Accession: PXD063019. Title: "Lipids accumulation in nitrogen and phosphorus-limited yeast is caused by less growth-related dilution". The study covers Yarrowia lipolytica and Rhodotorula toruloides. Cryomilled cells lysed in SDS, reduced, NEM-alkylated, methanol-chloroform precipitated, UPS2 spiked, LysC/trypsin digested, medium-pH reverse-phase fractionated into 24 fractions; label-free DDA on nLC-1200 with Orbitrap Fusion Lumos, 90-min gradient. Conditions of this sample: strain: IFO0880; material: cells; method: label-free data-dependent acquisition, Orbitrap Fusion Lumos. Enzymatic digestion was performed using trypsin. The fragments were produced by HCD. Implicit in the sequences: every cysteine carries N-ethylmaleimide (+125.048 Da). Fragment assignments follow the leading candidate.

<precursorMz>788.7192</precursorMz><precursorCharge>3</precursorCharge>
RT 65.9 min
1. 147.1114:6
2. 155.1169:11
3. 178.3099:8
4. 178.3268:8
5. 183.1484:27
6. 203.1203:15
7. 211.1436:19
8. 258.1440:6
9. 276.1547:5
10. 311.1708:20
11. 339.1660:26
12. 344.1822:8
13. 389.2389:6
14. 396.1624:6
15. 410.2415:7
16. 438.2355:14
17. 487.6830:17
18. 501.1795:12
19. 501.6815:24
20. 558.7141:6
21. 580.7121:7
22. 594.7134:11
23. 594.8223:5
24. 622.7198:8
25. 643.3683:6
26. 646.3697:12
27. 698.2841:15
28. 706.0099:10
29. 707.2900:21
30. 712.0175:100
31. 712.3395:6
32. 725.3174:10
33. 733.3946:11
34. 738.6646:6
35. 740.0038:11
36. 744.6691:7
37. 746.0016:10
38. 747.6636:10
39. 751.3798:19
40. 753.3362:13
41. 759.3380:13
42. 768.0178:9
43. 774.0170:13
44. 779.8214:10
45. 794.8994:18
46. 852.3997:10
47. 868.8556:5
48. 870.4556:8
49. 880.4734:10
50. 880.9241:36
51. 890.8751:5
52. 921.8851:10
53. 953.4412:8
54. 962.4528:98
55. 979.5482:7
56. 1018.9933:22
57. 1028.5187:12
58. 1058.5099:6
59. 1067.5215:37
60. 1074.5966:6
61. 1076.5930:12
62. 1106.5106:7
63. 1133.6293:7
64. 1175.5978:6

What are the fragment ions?
y5: 646.3697
y6 +S: 733.3946
y7 +H: 870.4556
y9 +SA: 1028.5187
y10 +F: 1175.5978
y13²⁺ +PQT: 751.3798
y14²⁺ +S: 794.8994
y15²⁺ +D: 852.3997
y16²⁺ +G: 880.9241
y17²⁺ +Y: 962.4528
y18²⁺ +L: 1018.9933
y19²⁺ +P: 1067.5215
y19³⁺: 712.0175
y17-H2O²⁺: 953.4412
y19-H2O²⁺: 1058.5099
a2: 203.1203

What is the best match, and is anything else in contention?
VMPLYGDSPQTFSAHSPVFQR [near certain]